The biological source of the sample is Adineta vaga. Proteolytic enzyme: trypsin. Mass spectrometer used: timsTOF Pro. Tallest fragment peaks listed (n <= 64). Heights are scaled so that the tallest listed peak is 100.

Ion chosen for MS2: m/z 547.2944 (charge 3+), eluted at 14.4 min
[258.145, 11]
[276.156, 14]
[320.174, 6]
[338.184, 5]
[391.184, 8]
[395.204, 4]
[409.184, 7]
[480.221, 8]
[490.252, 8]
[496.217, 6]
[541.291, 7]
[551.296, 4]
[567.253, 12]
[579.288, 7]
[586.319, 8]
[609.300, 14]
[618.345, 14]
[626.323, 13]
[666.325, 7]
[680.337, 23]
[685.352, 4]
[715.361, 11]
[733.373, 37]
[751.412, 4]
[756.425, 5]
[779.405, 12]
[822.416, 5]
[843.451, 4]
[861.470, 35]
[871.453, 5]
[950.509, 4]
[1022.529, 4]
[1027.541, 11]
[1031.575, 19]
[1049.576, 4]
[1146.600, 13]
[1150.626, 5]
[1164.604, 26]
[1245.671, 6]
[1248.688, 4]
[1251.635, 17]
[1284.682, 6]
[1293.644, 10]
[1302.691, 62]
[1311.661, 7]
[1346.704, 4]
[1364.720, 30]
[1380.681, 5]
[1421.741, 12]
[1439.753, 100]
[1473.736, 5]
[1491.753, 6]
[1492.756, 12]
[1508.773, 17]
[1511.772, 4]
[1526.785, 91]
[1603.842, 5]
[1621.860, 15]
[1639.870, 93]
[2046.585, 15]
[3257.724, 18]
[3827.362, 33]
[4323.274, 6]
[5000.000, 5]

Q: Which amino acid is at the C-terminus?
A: K, lysine.

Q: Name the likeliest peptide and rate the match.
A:
- VSHGIDAVKDKVDEK - 99%

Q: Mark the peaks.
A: 276.156 [y2+] | 391.184 [y3+] | 490.252 [y4+] | 618.345 [y5+] | 733.373 [y6+] | 861.470 [y7+] | 1031.575 [y9+] | 1146.600 [y10+] | 609.300 [b6+] | 680.337 [b7+] | 779.405 [b8+] | 1022.529 [b10+] | 1150.626 [b11+] | 1364.720 [b13+] | 258.145 [y2-H2O+] | 715.361 [y6-H2O+] | 843.451 [y7-H2O+] | 1346.704 [b13-H2O+] | 751.412 [a8+] | 541.291 [prec-H2O+++] | 1639.870 [prec+] | 395.204 [internal SHGI]